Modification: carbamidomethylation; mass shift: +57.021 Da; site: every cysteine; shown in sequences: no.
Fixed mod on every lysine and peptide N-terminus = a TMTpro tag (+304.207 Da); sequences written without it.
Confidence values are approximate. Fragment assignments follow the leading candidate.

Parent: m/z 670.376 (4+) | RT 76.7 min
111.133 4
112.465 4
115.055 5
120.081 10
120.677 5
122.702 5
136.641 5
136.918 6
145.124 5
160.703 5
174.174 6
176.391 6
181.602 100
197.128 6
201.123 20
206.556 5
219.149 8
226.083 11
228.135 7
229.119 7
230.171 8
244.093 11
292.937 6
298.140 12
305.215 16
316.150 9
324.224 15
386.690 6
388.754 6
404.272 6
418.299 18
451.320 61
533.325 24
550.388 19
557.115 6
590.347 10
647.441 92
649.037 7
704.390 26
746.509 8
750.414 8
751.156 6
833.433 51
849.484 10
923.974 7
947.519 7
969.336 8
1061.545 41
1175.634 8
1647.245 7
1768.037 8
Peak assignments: 451.320 -> y1, 550.388 -> y2, 647.441 -> y3, 324.224 -> y3++, 746.509 -> y4, 418.299 -> b1, 533.325 -> b2, 590.347 -> b3, 704.390 -> b4, 833.433 -> b5, 1061.545 -> b7, 197.128 -> internal VP, 201.123 -> internal LS, 226.083 -> internal NE-H2O, 228.135 -> internal LN, 229.119 -> internal LD, 244.093 -> internal NE, 298.140 -> internal DLS-H2O, 316.150 -> internal DLS, 305.215 -> intact tag
Leading candidate: LDGNELDLSLSDLNEVPVK
Estimated confidence: very high, 99%
Modified residues: only the fixed ones; Calculated monoisotopic mass: 2677.4671 Da; Matched intensity: 62%; Cleavages seen: 10 of 18; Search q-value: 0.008; Protein match: Leucine-rich repeat-containing protein 59 (Lrrc59, Q922Q8); Protein positions: 15-33; Species: Mus musculus; Observed mass: 2677.475 Da; Residues whose order the peaks leave open: L6-D7, L8-E15

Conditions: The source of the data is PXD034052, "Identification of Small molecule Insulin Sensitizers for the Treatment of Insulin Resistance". Sampled organism(s): Mus musculus. Experimental condition: multiplex: pooled TMTpro-16plex channels of mixed experimental conditions. The enzyme used for digestion was trypsin. Spectra were recorded on Orbitrap Eclipse using HCD fragmentation.